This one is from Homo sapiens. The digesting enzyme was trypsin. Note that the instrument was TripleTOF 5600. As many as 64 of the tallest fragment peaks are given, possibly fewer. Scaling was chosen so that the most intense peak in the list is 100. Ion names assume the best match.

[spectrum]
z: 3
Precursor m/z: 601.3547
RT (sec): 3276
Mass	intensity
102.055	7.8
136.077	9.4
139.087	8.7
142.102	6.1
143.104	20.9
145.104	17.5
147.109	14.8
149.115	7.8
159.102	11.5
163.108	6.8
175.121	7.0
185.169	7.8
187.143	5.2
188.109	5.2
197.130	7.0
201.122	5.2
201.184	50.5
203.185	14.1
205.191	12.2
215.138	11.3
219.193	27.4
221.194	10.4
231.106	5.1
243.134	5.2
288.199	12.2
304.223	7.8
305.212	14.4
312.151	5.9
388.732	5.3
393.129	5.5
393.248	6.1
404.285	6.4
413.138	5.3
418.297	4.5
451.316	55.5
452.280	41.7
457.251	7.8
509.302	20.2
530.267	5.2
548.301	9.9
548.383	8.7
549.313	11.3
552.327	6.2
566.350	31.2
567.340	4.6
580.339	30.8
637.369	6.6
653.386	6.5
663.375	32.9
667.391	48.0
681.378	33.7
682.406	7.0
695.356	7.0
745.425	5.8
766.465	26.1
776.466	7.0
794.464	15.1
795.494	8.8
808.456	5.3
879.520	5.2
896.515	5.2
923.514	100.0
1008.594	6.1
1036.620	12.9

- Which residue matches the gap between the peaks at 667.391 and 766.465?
  The gap is 99.074, which matches valine (V), residue mass 99.068.

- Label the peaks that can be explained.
  923.514 -> b6, 451.316 -> y1, 667.391 -> y3, 452.280 -> b1, 681.378 -> b4, 663.375 -> b4-H2O, 566.350 -> y2, 580.339 -> b3, 766.465 -> y4, 509.302 -> b2, 794.464 -> b5, 305.212 -> cleaved tag, 549.313 -> y2-NH3, 215.138 -> int(TL), 102.055 -> imm. E, 197.130 -> int(TL-H2O), 776.466 -> b5-H2O, 552.327 -> y7-H2O++, 1008.594 -> y6, 187.143 -> int(TL-CO), 201.122 -> int(VT), 243.134 -> int(LE)

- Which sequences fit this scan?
  * (+304.21)-FGATLEIVTDK(+304.21), 99%